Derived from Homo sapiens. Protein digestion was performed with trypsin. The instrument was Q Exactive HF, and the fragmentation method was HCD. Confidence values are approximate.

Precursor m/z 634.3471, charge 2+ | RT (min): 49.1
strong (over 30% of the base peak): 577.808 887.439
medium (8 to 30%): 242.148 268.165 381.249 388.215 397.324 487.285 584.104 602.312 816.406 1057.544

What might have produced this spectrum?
{"LPK[Acetyl]ADVDVSGPK": "near certain"}

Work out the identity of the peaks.
ion	m/z
int K[Acetyl]A	242.148
int PK[Acetyl]	268.165
b3	381.249
y4	388.215
y5	487.285
y11++	577.808
y6	602.312
y8	816.406
y9	887.439
y10	1057.544

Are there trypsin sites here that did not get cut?
None.

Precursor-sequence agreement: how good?
Computed m/z 634.3483, giving -1.8 ppm error.

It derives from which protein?
Neuroblast differentiation-associated protein AHNAK (AHNAK, Q09666), residues 1406 to 1417.

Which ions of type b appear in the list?
b3.